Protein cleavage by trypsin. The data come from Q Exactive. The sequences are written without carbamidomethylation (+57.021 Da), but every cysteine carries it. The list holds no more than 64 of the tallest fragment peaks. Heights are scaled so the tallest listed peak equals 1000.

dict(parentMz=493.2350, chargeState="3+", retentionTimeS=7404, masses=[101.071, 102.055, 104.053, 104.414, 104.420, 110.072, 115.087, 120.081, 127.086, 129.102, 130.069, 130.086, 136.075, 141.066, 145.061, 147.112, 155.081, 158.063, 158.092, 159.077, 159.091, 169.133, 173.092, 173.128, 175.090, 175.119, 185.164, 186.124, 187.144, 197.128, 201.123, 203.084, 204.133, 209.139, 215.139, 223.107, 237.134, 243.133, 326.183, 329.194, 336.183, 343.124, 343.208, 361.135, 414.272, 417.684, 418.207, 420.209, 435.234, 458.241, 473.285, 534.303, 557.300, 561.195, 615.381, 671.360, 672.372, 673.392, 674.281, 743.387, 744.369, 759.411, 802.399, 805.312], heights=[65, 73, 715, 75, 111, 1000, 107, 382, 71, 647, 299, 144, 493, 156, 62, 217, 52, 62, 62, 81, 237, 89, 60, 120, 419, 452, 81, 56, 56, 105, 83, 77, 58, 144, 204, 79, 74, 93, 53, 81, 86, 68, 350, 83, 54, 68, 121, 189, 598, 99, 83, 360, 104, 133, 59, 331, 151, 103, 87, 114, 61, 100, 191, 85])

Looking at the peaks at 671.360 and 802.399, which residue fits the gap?
Here the gap is 131.039, a match for methionine (M) with its residue mass of 131.040.

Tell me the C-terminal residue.
R, arginine.

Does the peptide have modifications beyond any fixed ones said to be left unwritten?
None.

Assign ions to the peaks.
- 175.119: y1+ +R
- 435.234: y3+ +PY
- 534.303: y4+ +V
- 671.360: y5+ +H
- 336.183: y5++
- 802.399: y6+ +M
- 458.241: y7++ +L
- 203.084: b2+ +MA
- 158.092: y1-NH3+
- 418.207: y3-NH3+
- 175.090: a2+
- 141.066: AS-H2O internal
- 145.061: SG internal
- 159.077: AS internal
- 169.133: VP-CO internal
- 197.128: VP internal
- 209.139: HV-CO internal
- 237.134: HV internal
- 361.135: SGTD internal
- 104.053: immonium M
- 110.072: immonium H
- 136.075: immonium Y

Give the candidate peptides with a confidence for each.
MASGTDLMHVPYR
Est. probability: 99%